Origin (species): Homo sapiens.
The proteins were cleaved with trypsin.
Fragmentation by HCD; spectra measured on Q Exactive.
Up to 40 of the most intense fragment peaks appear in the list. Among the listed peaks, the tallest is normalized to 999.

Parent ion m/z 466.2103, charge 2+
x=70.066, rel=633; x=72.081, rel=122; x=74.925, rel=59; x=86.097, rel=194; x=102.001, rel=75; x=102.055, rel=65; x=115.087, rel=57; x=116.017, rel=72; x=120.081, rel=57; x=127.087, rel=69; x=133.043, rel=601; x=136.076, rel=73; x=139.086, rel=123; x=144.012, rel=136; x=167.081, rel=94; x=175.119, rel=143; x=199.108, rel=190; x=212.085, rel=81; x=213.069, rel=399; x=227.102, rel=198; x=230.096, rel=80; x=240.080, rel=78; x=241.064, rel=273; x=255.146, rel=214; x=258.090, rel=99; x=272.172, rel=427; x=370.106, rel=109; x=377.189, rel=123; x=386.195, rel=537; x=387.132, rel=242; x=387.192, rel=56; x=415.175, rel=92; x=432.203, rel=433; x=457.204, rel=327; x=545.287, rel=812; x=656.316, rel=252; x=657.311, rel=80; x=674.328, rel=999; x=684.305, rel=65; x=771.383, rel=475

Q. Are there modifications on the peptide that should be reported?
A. Yes. Modification list: carbamidomethylation on C1 and carbamidomethylation on C5.

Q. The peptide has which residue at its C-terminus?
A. Arginine, i.e. R.

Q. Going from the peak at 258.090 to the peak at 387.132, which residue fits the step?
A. The difference is 129.042, which corresponds to glutamate (E), residue mass 129.043.

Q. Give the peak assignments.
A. 70.066 imm(P), 86.097 imm(L/I), 102.055 imm(E), 133.043 a1, 175.119 y1, 199.108 internal PE-CO, 227.102 internal PE, 230.096 a2, 240.080 b2-H2O, 255.146 y2-NH3, 258.090 b2, 272.172 y2, 377.189 y6-H2O(2+), 386.195 y6(2+), 387.132 b3, 415.175 y3-NH3, 432.203 y3, 457.204 parent-H2O(2+), 545.287 y4, 656.316 y5-H2O, 674.328 y5, 771.383 y6

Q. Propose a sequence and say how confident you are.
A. C(+57.02)PELC(+57.02)PR 99%